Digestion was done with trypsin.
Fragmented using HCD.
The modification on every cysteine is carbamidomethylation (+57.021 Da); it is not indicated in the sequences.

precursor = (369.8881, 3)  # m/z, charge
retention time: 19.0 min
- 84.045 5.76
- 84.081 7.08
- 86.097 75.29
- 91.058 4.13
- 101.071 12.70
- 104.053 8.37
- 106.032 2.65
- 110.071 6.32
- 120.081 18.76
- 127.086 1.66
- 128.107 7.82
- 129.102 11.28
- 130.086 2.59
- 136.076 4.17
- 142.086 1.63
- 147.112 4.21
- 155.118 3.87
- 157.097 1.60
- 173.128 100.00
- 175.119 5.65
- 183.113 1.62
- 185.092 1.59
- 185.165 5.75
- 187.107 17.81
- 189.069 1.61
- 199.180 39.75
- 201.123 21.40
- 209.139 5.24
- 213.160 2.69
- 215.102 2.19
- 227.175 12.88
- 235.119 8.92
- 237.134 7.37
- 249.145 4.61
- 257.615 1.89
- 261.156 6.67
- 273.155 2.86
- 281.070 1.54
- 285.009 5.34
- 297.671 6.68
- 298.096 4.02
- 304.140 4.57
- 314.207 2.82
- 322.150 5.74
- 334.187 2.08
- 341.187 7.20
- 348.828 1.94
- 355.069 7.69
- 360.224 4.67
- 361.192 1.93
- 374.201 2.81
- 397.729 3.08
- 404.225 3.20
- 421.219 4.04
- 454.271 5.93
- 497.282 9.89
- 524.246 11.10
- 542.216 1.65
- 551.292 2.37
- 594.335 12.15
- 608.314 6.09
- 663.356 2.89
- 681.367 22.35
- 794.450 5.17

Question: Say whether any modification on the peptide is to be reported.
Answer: None to report.

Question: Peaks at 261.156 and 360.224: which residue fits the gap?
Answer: Peak-to-peak difference 99.068; matches valine (V), residue mass 99.068.

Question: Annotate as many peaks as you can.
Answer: y1 at 147.112, y2 at 261.156, y3 at 360.224, y4 at 497.282, y4^2 at 249.145, y5 at 594.335, y5^2 at 297.671, y6 at 681.367, y6^2 at 341.187, y7 at 794.450, y7^2 at 397.729, y8^2 at 454.271, b2 at 201.123, b3 at 314.207, y1-18 at 129.102, y1-17 at 130.086, y6-18 at 663.356, b2-18 at 183.113, a2 at 173.128, internal-SP-28 at 157.097, internal-SP at 185.092, internal-VL-28 at 185.165, internal-LI-28 at 199.180, internal-HV-28 at 209.139, internal-VL at 213.160, internal-LI at 227.175, internal-PH at 235.119, internal-HV at 237.134, internal-SPH-18 at 304.140, internal-SPH at 322.150, internal-PHV at 334.187, internal-SPHV at 421.219, imm K-17 at 84.081, imm L/I at 86.097, imm H at 110.071

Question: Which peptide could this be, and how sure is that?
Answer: TVLISPHVNK
P(correct): 99%

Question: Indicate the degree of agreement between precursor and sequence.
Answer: From the calculated m/z, 369.8889, an error of -2.1 ppm follows.

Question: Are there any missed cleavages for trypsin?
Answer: None were missed.

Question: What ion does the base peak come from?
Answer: Ion a2 is the peak at m/z 173.128: the first 2 residues (TV), charge 1+, minus CO.